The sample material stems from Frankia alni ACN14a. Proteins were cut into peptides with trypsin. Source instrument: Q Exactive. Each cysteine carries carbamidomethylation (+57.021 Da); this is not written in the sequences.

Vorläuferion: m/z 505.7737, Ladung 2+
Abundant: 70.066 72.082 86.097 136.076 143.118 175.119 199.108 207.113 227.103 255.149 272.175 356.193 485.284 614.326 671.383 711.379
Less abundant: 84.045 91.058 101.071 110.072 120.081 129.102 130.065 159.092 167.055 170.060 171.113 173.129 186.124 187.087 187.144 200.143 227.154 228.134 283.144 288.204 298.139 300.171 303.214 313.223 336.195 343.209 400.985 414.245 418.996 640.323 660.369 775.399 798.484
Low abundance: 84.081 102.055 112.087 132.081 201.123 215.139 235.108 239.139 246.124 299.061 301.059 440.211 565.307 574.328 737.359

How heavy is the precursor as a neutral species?
The value is 1009.533 Da, the product of (m/z − 1.00728) and 2.

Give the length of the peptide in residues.
The peptide is 9 residues long.

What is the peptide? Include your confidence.
WLPEAAAPR
How sure: almost certain

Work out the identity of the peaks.
imm(P)	70.066
imm(E-H2O)	84.045
imm(L/I)	86.097
imm(E)	102.055
imm(R-NH3)	112.087
imm(W)	159.092
y1	175.119
internal PE-CO	199.108
internal PE	227.103
y2-NH3	255.149
y2	272.175
internal PEA	298.139
b2	300.171
y3	343.209
y7^2+	356.193
y4	414.245
internal PEAAA	440.211
y5	485.284
y6	614.326
y7	711.379